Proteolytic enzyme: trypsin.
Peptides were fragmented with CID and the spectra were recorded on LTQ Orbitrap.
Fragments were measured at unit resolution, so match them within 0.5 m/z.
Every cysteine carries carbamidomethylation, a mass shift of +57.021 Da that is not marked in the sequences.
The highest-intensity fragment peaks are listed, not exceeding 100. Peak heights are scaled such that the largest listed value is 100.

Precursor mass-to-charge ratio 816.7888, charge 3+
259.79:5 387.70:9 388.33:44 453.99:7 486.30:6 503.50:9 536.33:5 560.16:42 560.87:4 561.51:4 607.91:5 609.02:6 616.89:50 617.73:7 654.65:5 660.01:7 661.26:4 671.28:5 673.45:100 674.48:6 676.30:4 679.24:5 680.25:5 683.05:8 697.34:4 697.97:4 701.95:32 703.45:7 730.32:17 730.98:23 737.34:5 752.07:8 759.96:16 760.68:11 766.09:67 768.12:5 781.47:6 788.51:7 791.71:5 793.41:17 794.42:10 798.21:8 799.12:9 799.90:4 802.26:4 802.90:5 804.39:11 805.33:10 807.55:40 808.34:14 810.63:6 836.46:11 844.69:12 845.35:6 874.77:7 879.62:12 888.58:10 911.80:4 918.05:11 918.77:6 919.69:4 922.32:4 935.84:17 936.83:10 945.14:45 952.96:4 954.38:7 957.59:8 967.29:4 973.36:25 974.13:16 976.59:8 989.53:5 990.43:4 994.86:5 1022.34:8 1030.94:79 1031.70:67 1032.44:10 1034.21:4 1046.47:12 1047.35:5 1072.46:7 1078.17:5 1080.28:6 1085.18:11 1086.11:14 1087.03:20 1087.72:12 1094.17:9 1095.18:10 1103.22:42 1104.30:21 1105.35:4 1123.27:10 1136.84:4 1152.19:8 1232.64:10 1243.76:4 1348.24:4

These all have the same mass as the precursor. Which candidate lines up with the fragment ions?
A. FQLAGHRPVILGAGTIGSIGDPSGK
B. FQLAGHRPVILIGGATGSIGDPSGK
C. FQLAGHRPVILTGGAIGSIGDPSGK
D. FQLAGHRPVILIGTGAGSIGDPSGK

B, which is FQLAGHRPVILIGGATGSIGDPSGK.

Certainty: 99%
Fragment assignments: {"673.45": "b12^2 or y7", "1030.94": "b21^2 or y22^2", "766.09": "b15^2", "616.89": "b11^2", "945.14": "b19^2", "388.33": "y4", "1103.22": "y13", "560.16": "y6", "807.55": "b16-H2O^2", "701.95": "b13^2", "973.36": "b20^2", "1104.30": "y13 iso1", "1087.03": "y23^2", "793.41": "b7-NH3", "730.32": "b14^2", "1046.47": "y12", "836.46": "b17-NH3^2 or b17-H2O^2", "794.42": "b7-NH3 iso1", "1123.27": "b23^2", "1232.64": "b11", "888.58": "b18^2", "957.59": "y20-H2O^2", "1047.35": "y12 iso1"}